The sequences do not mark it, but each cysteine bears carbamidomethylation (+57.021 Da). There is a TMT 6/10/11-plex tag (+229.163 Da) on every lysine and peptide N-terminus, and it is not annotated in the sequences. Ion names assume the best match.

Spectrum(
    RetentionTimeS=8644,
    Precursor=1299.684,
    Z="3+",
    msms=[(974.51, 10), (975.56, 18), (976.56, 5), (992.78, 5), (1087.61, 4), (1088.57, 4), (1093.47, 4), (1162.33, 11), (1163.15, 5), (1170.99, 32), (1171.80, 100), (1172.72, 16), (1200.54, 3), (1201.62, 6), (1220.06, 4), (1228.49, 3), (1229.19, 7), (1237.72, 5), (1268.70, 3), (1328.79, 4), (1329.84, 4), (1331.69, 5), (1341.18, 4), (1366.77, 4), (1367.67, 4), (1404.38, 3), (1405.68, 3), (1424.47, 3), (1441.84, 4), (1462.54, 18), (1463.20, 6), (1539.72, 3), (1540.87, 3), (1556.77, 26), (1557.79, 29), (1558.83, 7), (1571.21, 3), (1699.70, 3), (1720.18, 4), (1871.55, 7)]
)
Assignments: y7 at 975.56, y9 at 1237.72, y17(2+) at 1170.99, y21(2+) at 1405.68, y22(2+) at 1462.54, b7 at 974.51, b8 at 1087.61, b10 at 1328.79, b11 at 1441.84, b12 at 1556.77, b21(2+) at 1404.38, y17-18(2+) at 1162.33, b12-17 at 1539.72, y7+i at 976.56, b10+i at 1329.84, b12-17+i at 1540.87, b12+i at 1557.79
Proposed peptides:
* DDVAQTDLLQIDPNFGSKEDFDSLLQSAK [probable]
Mods: only the fixed ones
Formula: C163[13C]12H277N38[15N]3O58
Source protein: Amino acid transporter heavy chain SLC3A2 (SLC3A2, P08195)
Location: 270-298
Organism: Homo sapiens
Precursor neutral mass: 3896.030 Da
Stretches of unproven order: D1-D7, L9-Q10, P13-D20, S23-K29

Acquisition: Species sampled: Homo sapiens. The sample: fraction: 5. Protease for the digest: trypsin. The instrument was Orbitrap Fusion Lumos, and the fragmentation method was CID. Low-resolution MS/MS; allow 0.5 m/z on fragment masses.